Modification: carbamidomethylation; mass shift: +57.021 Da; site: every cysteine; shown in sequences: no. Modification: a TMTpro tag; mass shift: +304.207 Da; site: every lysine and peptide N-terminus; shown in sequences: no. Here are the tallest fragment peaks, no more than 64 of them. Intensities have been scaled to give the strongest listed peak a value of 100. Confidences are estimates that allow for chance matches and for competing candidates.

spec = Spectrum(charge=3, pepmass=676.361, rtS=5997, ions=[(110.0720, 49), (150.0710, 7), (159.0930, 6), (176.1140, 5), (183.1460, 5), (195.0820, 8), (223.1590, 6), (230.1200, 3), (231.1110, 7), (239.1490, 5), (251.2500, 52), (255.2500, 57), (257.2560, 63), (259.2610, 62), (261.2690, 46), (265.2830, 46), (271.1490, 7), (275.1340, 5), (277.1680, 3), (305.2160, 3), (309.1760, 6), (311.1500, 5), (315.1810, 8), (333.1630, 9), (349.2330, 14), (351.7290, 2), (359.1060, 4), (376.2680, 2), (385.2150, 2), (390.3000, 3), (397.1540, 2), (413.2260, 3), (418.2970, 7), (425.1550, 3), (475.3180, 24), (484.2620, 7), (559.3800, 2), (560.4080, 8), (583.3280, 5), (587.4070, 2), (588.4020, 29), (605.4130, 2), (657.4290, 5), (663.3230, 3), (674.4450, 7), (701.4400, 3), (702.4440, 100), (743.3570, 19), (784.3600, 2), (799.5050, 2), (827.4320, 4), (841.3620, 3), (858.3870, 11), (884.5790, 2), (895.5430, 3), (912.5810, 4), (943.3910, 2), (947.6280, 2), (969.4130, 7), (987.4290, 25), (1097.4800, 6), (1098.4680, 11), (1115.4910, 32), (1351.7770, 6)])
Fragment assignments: immonium H at 110.0720, cleaved tag at 305.2160, a1 at 390.3000, y3 at 413.2260, b1 at 418.2970, b2 at 475.3180, y4 at 484.2620, a3 at 560.4080, y5 at 583.3280, b3 at 588.4020, b4 at 702.4440, y6 at 743.3570, b5 at 799.5050, y7-NH3 at 841.3620, y7 at 858.3870, b6 at 912.5810, y8-H2O at 969.4130, y8 at 987.4290, y9-H2O at 1097.4800, y9-NH3 at 1098.4680, y9 at 1115.4910
Sequences that fit: {"LGLNPLQEDCVATHR": "99%"}
Elemental formula: C80[13C]7H144N24[15N]2O27S
Calculated mass: 2026.0590 Da
Intensity explained: 42%
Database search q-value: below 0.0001
Precursor neutral mass: 2026.061 Da

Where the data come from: The origin of the sample is Cricetulus griseus. Conditions of this sample: run type: fraction series; strain: CHO-K1 GS; material: cells; extract: tryptic peptides, high pH reversed-phase fraction; fraction: fraction 3. Protease used: trypsin. MS instrument: timsTOF Pro.